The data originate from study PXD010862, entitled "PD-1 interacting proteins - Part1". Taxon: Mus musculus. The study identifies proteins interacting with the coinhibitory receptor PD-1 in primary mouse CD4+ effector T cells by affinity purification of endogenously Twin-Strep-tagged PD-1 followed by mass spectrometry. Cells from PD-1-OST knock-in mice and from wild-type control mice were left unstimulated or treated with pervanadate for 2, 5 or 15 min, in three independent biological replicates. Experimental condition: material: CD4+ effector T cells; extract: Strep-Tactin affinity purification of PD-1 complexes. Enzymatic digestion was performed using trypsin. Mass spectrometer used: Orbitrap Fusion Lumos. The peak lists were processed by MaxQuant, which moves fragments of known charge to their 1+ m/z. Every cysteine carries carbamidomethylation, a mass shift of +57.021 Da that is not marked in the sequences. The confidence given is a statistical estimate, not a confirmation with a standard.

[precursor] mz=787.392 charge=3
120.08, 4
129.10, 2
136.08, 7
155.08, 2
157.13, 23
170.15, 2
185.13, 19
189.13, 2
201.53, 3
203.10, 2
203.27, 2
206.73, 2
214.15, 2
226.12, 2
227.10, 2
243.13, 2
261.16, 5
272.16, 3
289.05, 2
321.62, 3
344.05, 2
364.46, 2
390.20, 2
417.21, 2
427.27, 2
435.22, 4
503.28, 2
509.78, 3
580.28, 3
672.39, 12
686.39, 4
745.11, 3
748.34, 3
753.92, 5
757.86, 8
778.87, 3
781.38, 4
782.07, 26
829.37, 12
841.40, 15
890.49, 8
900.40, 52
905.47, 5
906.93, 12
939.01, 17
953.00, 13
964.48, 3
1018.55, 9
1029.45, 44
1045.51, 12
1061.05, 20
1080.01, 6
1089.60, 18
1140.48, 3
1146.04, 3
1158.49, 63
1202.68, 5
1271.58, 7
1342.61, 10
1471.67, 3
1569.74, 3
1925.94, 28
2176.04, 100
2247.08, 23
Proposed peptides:
#1 LASYLDKVQALEEAN(-17.03)NDLENK - 35%
#2 LASYLDKVQALEEANN(-17.03)DLENK - 35%
Fragment annotation for the first candidate: 129.10 (y1-H2O); 136.08 (immonium Y); 157.13 (a2); 185.13 (b2); 243.13 (internal LE); 261.16 (y2); 272.16 (b3); 390.20 (y3); 417.21 (b4-H2O); 427.27 (internal KVQA); 435.22 (b4); 503.28 (y4); 509.78 (b9++); 781.38 (parent-H2O+++); 829.37 (y7); 890.49 (b8); 900.40 (y8); 906.93 (y16++); 1018.55 (b9); 1029.45 (y9); 1080.01 (y19-NH3++); 1089.60 (b10); 1140.48 (y10-H2O); 1158.49 (y10); 1202.68 (b11); 1271.58 (y11); 1342.61 (y12); 1569.74 (y14); 1925.94 (y17); 2176.04 (y19); 2247.08 (y20)